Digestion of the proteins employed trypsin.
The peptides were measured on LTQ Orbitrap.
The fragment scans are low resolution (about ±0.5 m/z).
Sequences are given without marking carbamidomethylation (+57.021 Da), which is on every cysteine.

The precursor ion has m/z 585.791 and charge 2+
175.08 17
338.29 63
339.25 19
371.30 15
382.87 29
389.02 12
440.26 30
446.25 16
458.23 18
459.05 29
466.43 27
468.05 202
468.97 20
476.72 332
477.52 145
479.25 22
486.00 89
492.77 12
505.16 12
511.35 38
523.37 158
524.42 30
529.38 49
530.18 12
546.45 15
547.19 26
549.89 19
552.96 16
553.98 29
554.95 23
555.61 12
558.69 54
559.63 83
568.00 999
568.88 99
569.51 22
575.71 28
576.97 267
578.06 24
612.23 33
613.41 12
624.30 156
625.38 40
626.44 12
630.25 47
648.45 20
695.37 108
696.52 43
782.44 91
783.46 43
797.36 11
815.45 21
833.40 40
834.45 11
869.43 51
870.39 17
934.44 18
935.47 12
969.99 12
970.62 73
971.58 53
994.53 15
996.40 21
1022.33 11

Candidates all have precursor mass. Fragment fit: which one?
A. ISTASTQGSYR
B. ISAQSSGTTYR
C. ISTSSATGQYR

Answer: C
The b and y ions that match come to 8 for A, 7 for B and 17 for C.

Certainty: secure
Fragment annotation:
  338.29 y2
  466.43 y3
  476.72 y9-H2O++ or b5
  486.00 y9++
  523.37 y4
  524.42 y4 13C
  547.19 b6
  576.97 prec-H2O++
  624.30 y5
  625.38 y5 13C
  630.25 b7-H2O
  648.45 b7
  695.37 y6
  696.52 y6 13C
  782.44 y7
  783.46 y7 13C
  815.45 b9-H2O
  833.40 b9
  834.45 b9 13C
  869.43 y8
  870.39 y8 13C
  970.62 y9
  971.58 y9 13C
  996.40 b10